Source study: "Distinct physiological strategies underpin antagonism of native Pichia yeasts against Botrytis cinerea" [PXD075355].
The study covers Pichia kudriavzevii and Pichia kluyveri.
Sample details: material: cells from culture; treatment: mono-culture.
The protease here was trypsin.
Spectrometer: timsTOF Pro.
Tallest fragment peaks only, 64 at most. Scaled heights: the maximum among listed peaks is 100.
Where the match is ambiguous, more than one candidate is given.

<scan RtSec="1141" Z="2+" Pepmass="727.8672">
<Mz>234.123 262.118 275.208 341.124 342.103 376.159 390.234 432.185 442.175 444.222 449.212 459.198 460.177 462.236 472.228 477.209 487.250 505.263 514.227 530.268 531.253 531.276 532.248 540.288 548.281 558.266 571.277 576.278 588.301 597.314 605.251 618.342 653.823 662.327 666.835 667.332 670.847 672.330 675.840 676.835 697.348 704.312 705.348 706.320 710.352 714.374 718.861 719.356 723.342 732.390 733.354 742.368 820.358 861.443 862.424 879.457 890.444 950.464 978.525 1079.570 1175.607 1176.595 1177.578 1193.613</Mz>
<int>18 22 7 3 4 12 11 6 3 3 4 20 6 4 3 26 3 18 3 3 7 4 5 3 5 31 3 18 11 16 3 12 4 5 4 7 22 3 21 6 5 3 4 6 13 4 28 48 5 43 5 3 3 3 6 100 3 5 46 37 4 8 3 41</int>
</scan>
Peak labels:
275.208 → y2 +KK
390.234 → y3 +D
505.263 → y4 +D
618.342 → y5 +I
732.390 → y6 +N
879.457 → y7 +F
978.525 → y8 +V
1079.570 → y9 +T
540.288 → y9(2+)
1193.613 → y10 +N
597.314 → y10(2+)
670.847 → y11(2+) +F
262.118 → b2 +NF
376.159 → b3 +N
477.209 → b4 +T
576.278 → b5 +V
723.342 → b6 +F
950.464 → b8 +NI
487.250 → y4-18
714.374 → y6-18
861.443 → y7-18
862.424 → y7-17
531.276 → y9-18(2+)
1175.607 → y10-18
1176.595 → y10-17
588.301 → y10-18(2+)
662.327 → y11-17(2+)
459.198 → b4-18
460.177 → b4-17
558.266 → b5-18
706.320 → b6-17
820.358 → b7-17
234.123 → a2
449.212 → a4
548.281 → a5
718.861 → precursor-18(2+)
719.356 → precursor-17(2+)
462.236 → int. FNTV
Assignment: NFNTVFNIDDKK
Confidence: 0.99
Chemical formula: C65H99N17O21 | Theoretical neutral mass: 1453.7201 Da | Precursor mass error: -0.2 ppm | Explained intensity: 84% | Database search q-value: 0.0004 | Source protein: Peptidase A1 domain-containing protein (DAPK24_035400, A0AAV5R6P0)